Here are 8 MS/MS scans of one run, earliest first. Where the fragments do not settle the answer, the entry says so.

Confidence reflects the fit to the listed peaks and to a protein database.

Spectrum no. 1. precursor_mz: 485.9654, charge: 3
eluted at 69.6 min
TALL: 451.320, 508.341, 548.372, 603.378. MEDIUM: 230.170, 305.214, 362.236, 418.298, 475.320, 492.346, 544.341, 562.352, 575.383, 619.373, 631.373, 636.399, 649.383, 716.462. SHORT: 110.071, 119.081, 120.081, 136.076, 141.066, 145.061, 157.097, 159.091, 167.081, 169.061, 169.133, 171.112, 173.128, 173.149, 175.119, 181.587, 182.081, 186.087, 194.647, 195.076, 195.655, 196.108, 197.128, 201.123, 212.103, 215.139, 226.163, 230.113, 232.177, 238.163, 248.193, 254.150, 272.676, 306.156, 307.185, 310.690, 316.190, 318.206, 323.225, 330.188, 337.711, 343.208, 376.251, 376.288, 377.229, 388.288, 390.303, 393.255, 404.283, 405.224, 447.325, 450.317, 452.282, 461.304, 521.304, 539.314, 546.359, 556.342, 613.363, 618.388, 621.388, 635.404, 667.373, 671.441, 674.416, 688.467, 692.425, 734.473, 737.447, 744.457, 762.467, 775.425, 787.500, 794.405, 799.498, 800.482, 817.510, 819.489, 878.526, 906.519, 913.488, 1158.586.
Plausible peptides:
  (+304.21)-GLSSLGSPK(+304.21) at M+2 (high)
Bonds covered: 8 of 8; From protein: Surfeit locus protein 6 (Surf6, P70279); Protein's organism: Mus musculus; Precursor neutral mass: 1454.874 Da (M+2 peak)
Labelled peaks: y2 at 548.372, y1 at 451.320, b2 at 475.320, b4 at 649.383, b4-H2O at 631.373, tag ion at 305.214, b3 at 562.352, b1 at 362.236, b3-H2O at 544.341, b6 at 819.489, a4 at 621.388, y4 at 692.425, y4-H2O^2 at 337.711, y4-H2O at 674.416, b5 at 762.467, y1^2 at 226.163, a2 at 447.325, int(LS-CO) at 173.128, y3 at 635.404, a5 at 734.473, a7 at 878.526, int(GS) at 145.061, b7 at 906.519, y3^2 at 318.206, b5-H2O at 744.457, int(LS) at 201.123, int(LG) at 171.112, y5-H2O at 787.500

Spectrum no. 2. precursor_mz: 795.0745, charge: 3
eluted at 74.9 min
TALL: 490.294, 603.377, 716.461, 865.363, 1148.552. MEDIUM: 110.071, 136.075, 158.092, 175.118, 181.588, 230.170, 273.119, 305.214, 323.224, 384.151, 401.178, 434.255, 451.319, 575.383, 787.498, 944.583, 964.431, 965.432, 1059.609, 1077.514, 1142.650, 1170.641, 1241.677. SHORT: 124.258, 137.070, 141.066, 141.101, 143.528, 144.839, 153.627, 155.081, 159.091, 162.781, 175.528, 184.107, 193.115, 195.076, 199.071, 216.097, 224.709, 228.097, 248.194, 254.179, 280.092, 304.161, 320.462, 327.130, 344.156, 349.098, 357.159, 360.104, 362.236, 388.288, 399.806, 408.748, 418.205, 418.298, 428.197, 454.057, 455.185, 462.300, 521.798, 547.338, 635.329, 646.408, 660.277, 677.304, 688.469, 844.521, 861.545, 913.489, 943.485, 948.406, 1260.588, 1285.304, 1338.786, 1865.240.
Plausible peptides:
  (+304.21)-GQLIAGM(+15.99)DQALVGMC(+57.02)VNER at M+1 (high)
Bonds covered: 14 of 18; From protein: Peptidyl-prolyl cis-trans isomerase FKBP9 (Fkbp9, Q9Z247); Protein's organism: Mus musculus; Precursor neutral mass: 2382.202 Da (M+1 peak)
Labelled peaks: b3 at 603.377, b2 at 490.294, b4 at 716.461, y7 at 865.363, y10 at 1148.552, y1 at 175.118, y8 iso1 at 965.432, b5 at 787.498, b9-CH4SO at 1170.641, tag ion at 305.214, a3 at 575.383, y8 at 964.431, y9 at 1077.514, b10-CH4SO at 1241.677, y3-NH3 at 401.178, y1-NH3 at 158.092, b1 at 362.236, a4 at 688.469, int(GMC(+57.02)) at 349.098, a2 at 462.300, y3 at 418.205, y5-NH3 at 660.277, b6 at 844.521, y5 at 677.304, y2 at 304.161

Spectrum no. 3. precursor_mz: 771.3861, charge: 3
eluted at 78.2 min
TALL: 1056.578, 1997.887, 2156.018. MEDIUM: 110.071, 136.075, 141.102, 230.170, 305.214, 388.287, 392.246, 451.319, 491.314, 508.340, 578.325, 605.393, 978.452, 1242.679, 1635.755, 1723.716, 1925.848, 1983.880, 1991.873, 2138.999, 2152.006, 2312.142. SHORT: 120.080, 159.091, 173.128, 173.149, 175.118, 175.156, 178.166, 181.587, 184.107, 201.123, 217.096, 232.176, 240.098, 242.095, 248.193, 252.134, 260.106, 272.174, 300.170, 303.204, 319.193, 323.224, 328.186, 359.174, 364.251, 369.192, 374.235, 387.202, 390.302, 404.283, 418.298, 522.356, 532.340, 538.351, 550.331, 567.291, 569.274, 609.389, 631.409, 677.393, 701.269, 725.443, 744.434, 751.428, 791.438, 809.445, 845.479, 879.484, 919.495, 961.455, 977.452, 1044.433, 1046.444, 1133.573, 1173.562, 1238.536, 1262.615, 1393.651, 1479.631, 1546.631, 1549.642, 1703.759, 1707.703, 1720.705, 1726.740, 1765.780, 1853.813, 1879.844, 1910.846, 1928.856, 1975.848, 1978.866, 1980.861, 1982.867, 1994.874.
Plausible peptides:
  (+304.21)-SWVNQMESQTGEASK(+304.21), carrying a sodium ion in place of a proton (+21.982 Da) at an undetermined site (high)
From protein: Ras GTPase-activating-like protein IQGAP1 (Iqgap1, Q9JKF1); Protein's organism: Mus musculus; Precursor neutral mass: 2311.136 Da
Labelled peaks: y1 at 451.319, b1 at 392.246, prec at 2312.142, tag ion at 305.214, y12 at 1635.755, b2 at 578.325, W immonium at 159.091, y2 at 538.351, y8^2 at 567.291, b4 at 791.438, b12 at 1703.759, y10 at 1393.651, y8 at 1133.573, a2 at 550.331, b3 at 677.393, y3 at 609.389, y9 at 1262.615, b5 at 919.495, a1 at 364.251

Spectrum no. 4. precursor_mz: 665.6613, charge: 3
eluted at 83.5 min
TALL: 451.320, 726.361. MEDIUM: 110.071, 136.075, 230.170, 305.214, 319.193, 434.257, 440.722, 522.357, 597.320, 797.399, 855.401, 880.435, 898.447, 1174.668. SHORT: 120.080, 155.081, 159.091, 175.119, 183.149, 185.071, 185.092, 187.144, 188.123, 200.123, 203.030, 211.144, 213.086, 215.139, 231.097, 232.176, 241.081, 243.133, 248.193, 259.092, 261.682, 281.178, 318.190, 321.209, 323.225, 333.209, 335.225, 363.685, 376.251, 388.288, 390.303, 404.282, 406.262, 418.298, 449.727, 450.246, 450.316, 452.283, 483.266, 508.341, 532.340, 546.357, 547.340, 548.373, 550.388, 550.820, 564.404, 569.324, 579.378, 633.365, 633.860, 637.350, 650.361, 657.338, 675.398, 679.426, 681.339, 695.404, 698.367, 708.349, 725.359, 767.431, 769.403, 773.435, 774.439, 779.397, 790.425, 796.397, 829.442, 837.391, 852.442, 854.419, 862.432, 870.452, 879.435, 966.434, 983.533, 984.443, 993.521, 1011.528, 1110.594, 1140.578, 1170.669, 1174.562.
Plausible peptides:
  (+304.21)-LQEDYDM(+15.99)ESLFQR at M+1 (very low)
Precursor neutral mass: 1993.962 Da (M+1 peak)
Labelled peaks: tag ion at 305.214, Y immonium at 136.075, b1 at 418.298, F immonium at 120.080, y1 at 175.119, y5 at 650.361, b4 at 790.425, y6 at 779.397, b2 at 546.357, a1 at 390.303, y3 at 450.246, b3 at 675.398

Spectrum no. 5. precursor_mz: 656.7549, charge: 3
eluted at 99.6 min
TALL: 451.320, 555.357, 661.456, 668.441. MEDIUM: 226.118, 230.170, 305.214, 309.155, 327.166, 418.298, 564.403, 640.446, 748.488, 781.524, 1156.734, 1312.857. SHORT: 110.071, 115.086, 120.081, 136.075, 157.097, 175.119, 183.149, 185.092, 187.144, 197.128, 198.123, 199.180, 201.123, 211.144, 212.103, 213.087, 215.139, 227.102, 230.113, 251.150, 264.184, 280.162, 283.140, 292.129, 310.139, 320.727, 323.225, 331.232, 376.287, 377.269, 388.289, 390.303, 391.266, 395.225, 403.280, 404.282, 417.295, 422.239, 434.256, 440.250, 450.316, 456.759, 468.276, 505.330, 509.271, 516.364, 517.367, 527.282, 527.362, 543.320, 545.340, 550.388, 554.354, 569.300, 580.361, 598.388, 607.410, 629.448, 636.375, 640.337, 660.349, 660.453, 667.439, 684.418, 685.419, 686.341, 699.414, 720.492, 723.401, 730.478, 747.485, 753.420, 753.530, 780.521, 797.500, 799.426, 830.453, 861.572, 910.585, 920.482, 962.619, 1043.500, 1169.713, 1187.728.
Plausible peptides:
  (+304.21)-LHLIPQTLSPLK(+304.21) (very high)
Mass error: +0.0 ppm; Bonds covered: 10 of 11; From protein: Cytoplasmic dynein 1 heavy chain 1 (Dync1h1, Q9JHU4); Protein's organism: Mus musculus; Precursor neutral mass: 1967.243 Da
Labelled peaks: b2 at 555.357, b3 at 668.441, y3 at 661.456, y1 at 451.320, b4 at 781.524, b1 at 418.298, y4 at 748.488, int(PQ) at 226.118, int(PQT-H2O) at 309.155, int(PQT) at 327.166, y2 at 564.403, tag ion at 305.214, a3 at 640.446, H immonium at 110.071, a2 at 527.362, a4 at 753.530, y6 at 962.619, a1 at 390.303, y3^2 at 331.232, int(PQ-CO) at 198.123, y5 at 861.572, b4^2 at 391.266, int(IP-CO) at 183.149, int(SP) at 185.092, int(IPQT) at 440.250, int(QT-H2O) at 212.103, int(TL-CO) at 187.144, int(PQTLS) at 527.282, y8 at 1187.728, b7-H2O^2 at 545.340, int(QT) at 230.113, int(HL) at 251.150, int(SP-CO) at 157.097, y4-H2O at 730.478, int(IP) at 211.144, int(TL) at 215.139, int(TL-H2O) at 197.128, y8-H2O at 1169.713, int(LS) at 201.123

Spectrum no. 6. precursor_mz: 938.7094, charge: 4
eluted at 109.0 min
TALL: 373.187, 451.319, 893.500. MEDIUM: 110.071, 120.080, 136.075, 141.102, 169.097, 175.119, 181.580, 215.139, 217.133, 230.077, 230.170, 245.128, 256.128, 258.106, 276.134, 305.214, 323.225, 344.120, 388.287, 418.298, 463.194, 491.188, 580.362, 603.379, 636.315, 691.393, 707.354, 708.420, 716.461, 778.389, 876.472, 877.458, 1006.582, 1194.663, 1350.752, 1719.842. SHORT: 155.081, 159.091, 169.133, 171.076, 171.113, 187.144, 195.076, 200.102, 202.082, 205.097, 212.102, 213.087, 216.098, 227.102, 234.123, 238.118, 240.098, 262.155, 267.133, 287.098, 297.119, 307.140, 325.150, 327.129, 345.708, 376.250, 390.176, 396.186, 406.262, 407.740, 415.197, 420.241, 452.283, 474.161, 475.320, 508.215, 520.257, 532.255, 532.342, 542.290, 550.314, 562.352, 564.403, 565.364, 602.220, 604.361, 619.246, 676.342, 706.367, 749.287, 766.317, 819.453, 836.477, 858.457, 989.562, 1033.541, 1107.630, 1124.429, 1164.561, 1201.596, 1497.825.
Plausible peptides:
  NDNFQFGSSSGLTNPASSAPFQFGVSTLGQQEK(+304.21) (high)
Mass error: -0.0 ppm; Bonds covered: 15 of 32; From protein: Nuclear pore complex protein Nup153 (Nup153, E9Q3G8); Protein's organism: Mus musculus; Precursor neutral mass: 3750.808 Da
Labelled peaks: y1 at 451.319, y5 at 893.500, int(PFQ) at 373.187, y2 at 580.362, tag ion at 305.214, F immonium at 120.080, y3 at 708.420, b2 at 230.077, b3 at 344.120, b4 at 491.188, y8 at 1194.663, int(PAS) at 256.128, y6 at 1006.582, y10 at 1350.752, y3-NH3 at 691.393, y5-NH3 at 876.472, a4 at 463.194, y7 at 1107.630, y2-H2O at 562.352, b6-NH3 at 749.287, int(PFQFGV) at 676.342, int(PAS-H2O) at 238.118, y4-NH3 at 819.453, int(PFQF) at 520.257, b5-NH3 at 602.220, y4 at 836.477, a2 at 202.082, b6 at 766.317, b4-NH3 at 474.161, int(NFQ) at 390.176, b11-NH3 at 1124.429, y3-H2O^2 at 345.708, y11 at 1497.825, b5 at 619.246, y6-NH3 at 989.562

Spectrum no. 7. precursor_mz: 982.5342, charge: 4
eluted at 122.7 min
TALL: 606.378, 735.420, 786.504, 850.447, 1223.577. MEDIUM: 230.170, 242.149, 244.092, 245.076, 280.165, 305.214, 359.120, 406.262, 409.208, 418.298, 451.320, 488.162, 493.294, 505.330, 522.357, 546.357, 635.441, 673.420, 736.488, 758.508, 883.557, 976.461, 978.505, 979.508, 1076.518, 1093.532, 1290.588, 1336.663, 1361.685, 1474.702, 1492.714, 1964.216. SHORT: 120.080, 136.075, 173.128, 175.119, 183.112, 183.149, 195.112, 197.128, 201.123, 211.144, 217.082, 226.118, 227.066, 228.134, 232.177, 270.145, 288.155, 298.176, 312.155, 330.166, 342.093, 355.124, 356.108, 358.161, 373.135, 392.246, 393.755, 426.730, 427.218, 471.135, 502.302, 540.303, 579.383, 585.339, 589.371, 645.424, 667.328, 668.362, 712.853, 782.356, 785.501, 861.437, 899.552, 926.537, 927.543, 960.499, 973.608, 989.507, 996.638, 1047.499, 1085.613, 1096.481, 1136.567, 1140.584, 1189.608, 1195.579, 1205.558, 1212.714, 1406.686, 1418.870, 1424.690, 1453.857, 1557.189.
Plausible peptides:
  (+304.21)-SLPALPLSELQPPPPLTEEDAQDVDAYTLAK(+304.21) (very high)
Mass error: +0.4 ppm; Bonds covered: 15 of 30; From protein: Cell division cycle protein 23 homolog (Cdc23, Q8BGZ4); Protein's organism: Mus musculus; Precursor neutral mass: 3926.108 Da
Labelled peaks: b5 at 786.504, y1 at 451.320, y2 at 522.357, b4 at 673.420, b2 at 505.330, y3 at 635.441, b6 at 883.557, tag ion at 305.214, int(PLS-H2O) at 280.165, a5 at 758.508, y4 at 736.488, b1 at 392.246, int(PLSE) at 427.218, Y immonium at 136.075, y5 at 899.552, b11 at 1453.857, int(LSE-H2O) at 312.155, b9 at 1212.714, y18^2 at 1140.584, int(PLSEL) at 540.303, a4 at 645.424, b7 at 996.638, int(PPPPL) at 502.302, y7 at 1085.613, int(PLS) at 298.176, int(PLSELQ) at 668.362, int(LSE) at 330.166, int(PPLTEE) at 667.328

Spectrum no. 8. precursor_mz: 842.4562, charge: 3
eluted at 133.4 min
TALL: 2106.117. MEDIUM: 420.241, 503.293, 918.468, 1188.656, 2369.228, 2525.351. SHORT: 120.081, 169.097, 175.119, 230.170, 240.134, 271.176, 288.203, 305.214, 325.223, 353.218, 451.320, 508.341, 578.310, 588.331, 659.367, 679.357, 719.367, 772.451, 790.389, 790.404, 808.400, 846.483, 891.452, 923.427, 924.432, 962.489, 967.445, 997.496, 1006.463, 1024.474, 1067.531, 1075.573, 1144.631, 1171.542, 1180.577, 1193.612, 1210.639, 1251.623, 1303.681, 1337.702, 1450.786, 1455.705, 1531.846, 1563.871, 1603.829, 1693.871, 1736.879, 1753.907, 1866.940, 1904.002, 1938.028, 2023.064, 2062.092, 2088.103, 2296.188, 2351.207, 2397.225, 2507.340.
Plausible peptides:
  (+304.21)-DPAALPALFDLLATATDSQIR and a sodium ion in place of a proton (+21.982 Da), position not fixed by the fragments (high)
From protein: Importin-4 (Ipo4, Q8VI75); Protein's organism: Mus musculus; Precursor neutral mass: 2524.347 Da
Labelled peaks: y20 at 2106.117, prec at 2525.351, y4 at 503.293, b1 at 420.241, y11 at 1188.656, b10 at 1337.702, y20-H2O at 2088.103, y1 at 175.119, b4 at 659.367, F immonium at 120.081, b5 at 772.451, y16-NH3 at 1736.879, int(PAA) at 240.134, y9 at 962.489, b17 at 2023.064, y16 at 1753.907, y8 at 891.452, int(PA) at 169.097, y10 at 1075.573, b11 at 1450.786, y7 at 790.404, b3 at 588.331, y18 at 1938.028, b12 at 1563.871, tag ion at 305.214, y13-NH3 at 1455.705, int(PAAL) at 353.218, y2-NH3 at 271.176, y2 at 288.203, y6 at 719.367

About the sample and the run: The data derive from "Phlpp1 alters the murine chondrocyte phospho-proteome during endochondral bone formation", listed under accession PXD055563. Source species: Mus musculus. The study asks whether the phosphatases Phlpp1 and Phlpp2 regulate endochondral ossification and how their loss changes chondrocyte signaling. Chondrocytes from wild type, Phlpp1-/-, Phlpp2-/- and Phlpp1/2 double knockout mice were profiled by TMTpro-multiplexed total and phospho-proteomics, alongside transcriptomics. Conditions of this sample: material: chondrocytes; extract: total protein (unenriched); fraction: 04. The peptides result from digestion with trypsin. The instrument used was Orbitrap Fusion Lumos.